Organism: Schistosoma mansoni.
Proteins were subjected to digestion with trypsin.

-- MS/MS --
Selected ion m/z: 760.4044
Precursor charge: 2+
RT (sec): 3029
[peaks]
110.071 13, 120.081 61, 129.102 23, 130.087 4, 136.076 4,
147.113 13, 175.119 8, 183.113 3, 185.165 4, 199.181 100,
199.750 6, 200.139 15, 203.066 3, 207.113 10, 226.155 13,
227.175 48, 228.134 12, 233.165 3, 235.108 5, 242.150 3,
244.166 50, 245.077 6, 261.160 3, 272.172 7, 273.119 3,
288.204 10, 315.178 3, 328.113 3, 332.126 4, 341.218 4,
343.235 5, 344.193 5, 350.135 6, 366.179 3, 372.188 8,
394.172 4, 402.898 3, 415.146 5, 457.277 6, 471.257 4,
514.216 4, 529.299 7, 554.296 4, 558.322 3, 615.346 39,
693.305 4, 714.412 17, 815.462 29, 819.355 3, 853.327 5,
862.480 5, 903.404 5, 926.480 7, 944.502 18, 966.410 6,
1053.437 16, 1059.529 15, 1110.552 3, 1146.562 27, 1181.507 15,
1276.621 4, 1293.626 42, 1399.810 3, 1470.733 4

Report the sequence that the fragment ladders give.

Precursor (2+) at m/z 760.4044: neutral mass 1518.794 Da.

From a start of water plus a proton (19.018), the y ions read from the C-terminal end:
y1 147.113: +128.095 = K
y2 244.166: +97.053 = P
y3 343.235: +99.069 = V
y4 457.277: +114.042 = N
y5 558.322: +101.045 = T
y6 615.346: +57.024 = G
y7 714.412: +99.066 = V
y8 815.462: +101.050 = T
y9 944.502: +129.040 = E
y10 1059.529: +115.027 = D
y11 1146.562: +87.033 = S
y12 1293.626: +147.064 = F
Final y -> MH+: 226.18 = maybe L/I + L/I

The steps fix {226.18}FSDETVGTNVPK, where a mass stands for residues that they leave open.

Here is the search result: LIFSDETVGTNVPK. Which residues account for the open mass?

LI weighs 226.168, for the gap of 226.18.
Whole peptide: calculated 1518.793 Da, measured 1518.794.

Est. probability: 99%
Assigned peaks:
mz,ion
120.081,immonium F
129.102,y1-H2O
130.087,y1-NH3
147.113,y1
199.181,a2
203.066,internal SD
207.113,internal FS-CO
226.155,y2-H2O
227.175,b2
233.165,internal IF-CO
235.108,internal FS
244.166,y2
245.077,internal DE
261.160,internal IF
273.119,internal GTN
332.126,internal FSD-H2O
343.235,y3
350.135,internal FSD
372.188,internal VGTN
457.277,y4
558.322,y5
615.346,y6
714.412,y7
815.462,y8
944.502,y9
1059.529,y10
1146.562,y11
1293.626,y12